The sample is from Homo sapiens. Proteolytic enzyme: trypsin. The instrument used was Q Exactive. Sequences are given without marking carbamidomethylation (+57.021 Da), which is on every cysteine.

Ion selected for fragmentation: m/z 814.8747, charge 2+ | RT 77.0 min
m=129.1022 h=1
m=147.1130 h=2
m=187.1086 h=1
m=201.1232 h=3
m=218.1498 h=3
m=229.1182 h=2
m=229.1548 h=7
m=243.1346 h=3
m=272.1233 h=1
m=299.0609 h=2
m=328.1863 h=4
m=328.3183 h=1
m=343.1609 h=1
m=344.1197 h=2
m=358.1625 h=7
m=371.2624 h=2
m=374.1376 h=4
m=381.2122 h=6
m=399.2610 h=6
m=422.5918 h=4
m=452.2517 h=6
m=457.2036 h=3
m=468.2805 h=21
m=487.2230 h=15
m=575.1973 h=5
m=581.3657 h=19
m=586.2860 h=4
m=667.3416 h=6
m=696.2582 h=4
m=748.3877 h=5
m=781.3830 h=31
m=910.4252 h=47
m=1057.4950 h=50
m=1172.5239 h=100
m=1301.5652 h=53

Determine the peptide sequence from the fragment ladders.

The 2+ precursor ion, m/z 814.8747, has neutral mass 1627.735 Da.

y series, reading in from the C-terminus, initial value water plus a proton (19.018):
y1 147.1130: +128.0952 = K
y2 218.1498: +71.0368 = A
y3 381.2122: +163.0624 = Y
y4 452.2517: +71.0395 = A
y6 667.3416: +215.0899 = a gap (could be N + T, or Q + S, in either order)
y7 781.3830: +114.0414 = N
y8 910.4252: +129.0422 = E
y9 1057.4950: +147.0698 = F
y10 1172.5239: +115.0289 = D
y11 1301.5652: +129.0413 = E
Delta (MH+ - last y): 327.18 = a gap that this step does not resolve

These steps get as far as [327.18 Da]EDFEN[215.0899 Da]AYAK, leaving the gaps open.

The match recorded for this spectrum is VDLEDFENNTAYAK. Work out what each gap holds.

327.18 Da is VDL, whose residues add up to 327.179.
215.0899 Da is NT, whose residues add up to 215.091.
Peptide mass: 1627.737 Da (calculated).

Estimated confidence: 99%
Explained peaks: 129.10 (y1-H2O), 147.11 (y1), 187.11 (a2), 201.12 (y2-NH3), 218.15 (y2), 229.12 (internal DL), 243.13 (internal LE), 328.19 (b3), 358.16 (internal DLE), 381.21 (y3), 452.25 (y4), 667.34 (y6), 781.38 (y7), 910.43 (y8), 1057.50 (y9), 1172.52 (y10), 1301.57 (y11)